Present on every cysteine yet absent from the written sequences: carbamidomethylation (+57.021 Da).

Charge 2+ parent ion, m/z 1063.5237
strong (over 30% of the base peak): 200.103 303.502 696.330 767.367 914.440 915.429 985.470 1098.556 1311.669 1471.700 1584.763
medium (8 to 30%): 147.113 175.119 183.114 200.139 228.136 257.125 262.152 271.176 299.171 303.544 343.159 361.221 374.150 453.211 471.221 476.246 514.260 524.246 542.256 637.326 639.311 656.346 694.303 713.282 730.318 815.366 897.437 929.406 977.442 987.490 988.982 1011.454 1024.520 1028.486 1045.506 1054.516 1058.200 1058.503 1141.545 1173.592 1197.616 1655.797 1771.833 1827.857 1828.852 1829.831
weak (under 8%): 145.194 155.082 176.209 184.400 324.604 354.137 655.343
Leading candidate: GAAVGDALCNVLAFAGYDVSR - almost certain, 99%
PTMs: only the fixed ones; Chemical formula: C92H144N26O30S; Intensity explained: 75%; Backbone bonds with an ion: 17 of 20; Order taken from the database: G1-A3, G5-D6
Annotated peaks:
- 1098.556: y10
- 914.440: y8
- 985.470: y9
- 767.367: y7
- 1471.700: y13
- 696.330: y6
- 200.103: b3
- 1311.669: y12
- 1584.763: y14
- 476.246: y4
- 271.176: a4
- 1828.852: y17 iso1
- 361.221: y3
- 262.152: y2
- 542.256: b7
- 299.171: b4
- 1028.486: b11
- 1827.857: y17
- 1197.616: y11
- 524.246: b7-18
- 1011.454: b11-17
- 453.211: b6-18
- 929.406: b10
- 343.159: int. AVGD
- 639.311: y5
- 228.136: int. AVG
- 471.221: b6
- 1655.797: y15
- 1054.516: precursor-18^2
- 175.119: y1
- 637.326: b8-18
- 374.150: int. CNV
- 514.260: a7
- 815.366: b9
- 656.346: y12^2
- 655.343: b8

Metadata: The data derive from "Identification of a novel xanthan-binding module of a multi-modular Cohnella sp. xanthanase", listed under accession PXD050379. Sample: Cohnella sp. Sample conditions: strain: 56 VKM B-36720; genome: JAZDQE000000000; material: culture supernatant (secretome); extract: in-gel tryptic digest. The digest was prepared with trypsin. Fragmentation was carried out by HCD, with Q Exactive HF as the instrument.